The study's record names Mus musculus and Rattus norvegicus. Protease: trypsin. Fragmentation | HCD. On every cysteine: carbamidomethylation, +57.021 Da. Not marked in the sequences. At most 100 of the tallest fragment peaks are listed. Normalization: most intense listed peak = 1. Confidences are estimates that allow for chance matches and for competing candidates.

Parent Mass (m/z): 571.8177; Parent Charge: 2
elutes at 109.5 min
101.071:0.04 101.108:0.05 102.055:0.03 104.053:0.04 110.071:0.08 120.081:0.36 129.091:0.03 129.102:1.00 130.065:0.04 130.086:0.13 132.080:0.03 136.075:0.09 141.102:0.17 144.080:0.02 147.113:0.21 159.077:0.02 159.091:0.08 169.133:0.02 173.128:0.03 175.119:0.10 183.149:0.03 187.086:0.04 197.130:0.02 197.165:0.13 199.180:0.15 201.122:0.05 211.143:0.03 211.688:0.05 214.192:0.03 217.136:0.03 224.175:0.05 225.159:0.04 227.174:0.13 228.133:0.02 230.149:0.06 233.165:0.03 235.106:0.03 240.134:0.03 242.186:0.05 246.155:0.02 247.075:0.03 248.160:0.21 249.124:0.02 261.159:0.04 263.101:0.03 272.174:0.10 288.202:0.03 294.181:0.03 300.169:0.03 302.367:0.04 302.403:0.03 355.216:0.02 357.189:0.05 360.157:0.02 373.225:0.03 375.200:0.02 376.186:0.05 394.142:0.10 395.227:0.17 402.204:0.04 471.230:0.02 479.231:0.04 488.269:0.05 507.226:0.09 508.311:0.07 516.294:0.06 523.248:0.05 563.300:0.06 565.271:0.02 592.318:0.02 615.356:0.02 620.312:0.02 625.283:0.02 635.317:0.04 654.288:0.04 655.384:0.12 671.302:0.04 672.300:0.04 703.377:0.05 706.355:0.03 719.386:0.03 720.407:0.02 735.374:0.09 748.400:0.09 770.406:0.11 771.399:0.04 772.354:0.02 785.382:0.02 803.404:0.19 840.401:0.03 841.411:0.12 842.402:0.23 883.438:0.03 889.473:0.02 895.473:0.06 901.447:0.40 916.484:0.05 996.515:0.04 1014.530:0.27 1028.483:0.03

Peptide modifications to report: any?
No, nothing to report.

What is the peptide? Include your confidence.
KLMDFLFTK (confidence 0.99)

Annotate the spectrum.
101.108 = a1; 104.053 = immonium M; 120.081 = immonium F; 129.102 = y1-H2O; 130.086 = y1-NH3; 147.113 = y1; 214.192 = a2; 224.175 = b2-H2O; 225.159 = b2-NH3; 230.149 = y2-H2O; 242.186 = b2; 248.160 = y2; 355.216 = b3-H2O; 360.157 = int. LMD; 373.225 = b3; 376.186 = int. DFL; 394.142 = int. MDF; 395.227 = y3; 471.230 = b4-NH3; 507.226 = int. LMDF; 508.311 = y4; 523.248 = int. DFLF; 563.300 = prec-NH3²⁺; 635.317 = b5; 655.384 = y5; 720.407 = a6; 748.400 = b6; 770.406 = y6; 771.399 = y6 M+1; 883.438 = y7-H2O; 895.473 = b7; 901.447 = y7; 996.515 = b8; 1014.530 = y8

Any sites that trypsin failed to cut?
1, C-terminal to K1.

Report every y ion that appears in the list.
y1, y2, y3, y4, y5, y6, y7 and y8.

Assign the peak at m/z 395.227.
Ion: y3. m/z: 395.227. Corresponds to the last 3 residues (FTK), charge 1+.